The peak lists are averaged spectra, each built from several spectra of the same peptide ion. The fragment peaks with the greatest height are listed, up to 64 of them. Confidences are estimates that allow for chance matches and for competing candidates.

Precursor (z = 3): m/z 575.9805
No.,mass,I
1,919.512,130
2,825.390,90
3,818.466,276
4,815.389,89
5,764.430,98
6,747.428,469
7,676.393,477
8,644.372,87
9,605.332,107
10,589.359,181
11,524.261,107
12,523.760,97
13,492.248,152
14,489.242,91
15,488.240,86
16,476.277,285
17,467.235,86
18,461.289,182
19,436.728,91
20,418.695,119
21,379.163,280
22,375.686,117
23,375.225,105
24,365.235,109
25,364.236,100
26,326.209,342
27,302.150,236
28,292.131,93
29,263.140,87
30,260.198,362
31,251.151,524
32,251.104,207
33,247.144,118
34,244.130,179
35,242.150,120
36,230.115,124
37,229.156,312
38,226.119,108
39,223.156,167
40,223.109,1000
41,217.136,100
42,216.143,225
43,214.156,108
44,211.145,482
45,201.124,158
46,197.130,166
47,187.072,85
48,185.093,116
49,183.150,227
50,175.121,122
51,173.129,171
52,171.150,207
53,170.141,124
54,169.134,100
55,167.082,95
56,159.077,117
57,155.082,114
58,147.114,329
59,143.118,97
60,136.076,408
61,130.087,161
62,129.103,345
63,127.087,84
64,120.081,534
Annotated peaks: 147.114 [y1 +K], 260.198 [y2 +L], 375.225 [y3 +D], 476.277 [y4 +T], 589.359 [y5 +I], 676.393 [y6 +S], 747.428 [y7 +A], 818.466 [y8 +A], 919.512 [y9 +T], 251.104 [b2 +SY], 379.163 [b3 +Q], 492.248 [b4 +I], 605.332 [b5 +L], 129.103 [y1-18], 130.087 [y1-17], 223.109 [a2], 226.119 [internal TAA-18], 230.115 [internal AAS], 244.130 [internal TAA], 136.076 [imm Y]
ID: SYQILTTTAASITDLK
Reliability: high, 99%
Mods: none; Elemental formula: C76H128N18O27; Calculated monoisotopic mass: 1724.9196 Da; Bonds covered: 13 of 15; Residues the ladder does not order: S1-Y2

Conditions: This one is from Escherichia coli. Peptides were fragmented with HCD.